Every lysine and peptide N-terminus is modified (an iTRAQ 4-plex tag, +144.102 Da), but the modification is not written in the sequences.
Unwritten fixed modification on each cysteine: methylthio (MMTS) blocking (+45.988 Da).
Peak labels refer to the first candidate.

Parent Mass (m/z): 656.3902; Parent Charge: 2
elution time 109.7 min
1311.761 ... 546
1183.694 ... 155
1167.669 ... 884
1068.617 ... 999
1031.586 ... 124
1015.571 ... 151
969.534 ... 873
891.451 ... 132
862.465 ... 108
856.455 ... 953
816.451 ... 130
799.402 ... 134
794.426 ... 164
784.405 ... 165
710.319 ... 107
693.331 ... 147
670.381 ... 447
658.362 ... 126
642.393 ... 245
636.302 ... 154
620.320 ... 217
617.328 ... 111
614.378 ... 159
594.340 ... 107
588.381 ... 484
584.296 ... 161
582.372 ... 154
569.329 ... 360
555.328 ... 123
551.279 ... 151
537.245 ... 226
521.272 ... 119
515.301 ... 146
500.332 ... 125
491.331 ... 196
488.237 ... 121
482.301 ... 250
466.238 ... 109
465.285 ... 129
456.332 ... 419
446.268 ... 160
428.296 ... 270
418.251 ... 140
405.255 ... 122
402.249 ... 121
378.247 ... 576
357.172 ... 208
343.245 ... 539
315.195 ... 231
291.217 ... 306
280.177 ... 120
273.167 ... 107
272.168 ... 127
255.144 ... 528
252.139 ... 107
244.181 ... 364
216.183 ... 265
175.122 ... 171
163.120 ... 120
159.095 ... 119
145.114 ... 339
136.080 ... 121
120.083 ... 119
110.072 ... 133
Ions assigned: y1 +R at 175.122, y2 +P at 272.168, y4 +PL at 482.301, y5 +S at 569.329, y6 +T at 670.381, y7 +W at 856.455, y8 +I at 969.534, y9 +V at 1068.617, b1 +V at 244.181, b2 +V at 343.245, b3 +I at 456.332, b4 +W at 642.393, y2-NH3 at 255.144, y4-NH3 at 465.285, a1 at 216.183
Call: VVIWTSPLPR, secure
Elemental formula: C60[13C]3H102N15[15N]O14 | Calculated monoisotopic mass: 1310.7832 Da | Cleavages seen: 8 of 9 | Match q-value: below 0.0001 | From protein: Phosphohistidine phosphatase SixA (sixA, A0A2W1KL93) | Protein's organism: Acidithiobacillus ferrooxidans | Neutral mass: 1310.766 Da | Order taken from the database: P7-L8

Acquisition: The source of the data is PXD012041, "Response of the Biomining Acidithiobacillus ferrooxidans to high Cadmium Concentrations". This sample is of Acidithiobacillus ferrooxidans ATCC 53993 origin. Recorded for this sample: strain: ATCC 53993; material: cells; itraq mix: control (114), adapted to 100 mM CdSO4 (115), 60 min shock in 75 mM CdSO4 (116). Protease for the digest: trypsin. Acquisition was done on TripleTOF 5600.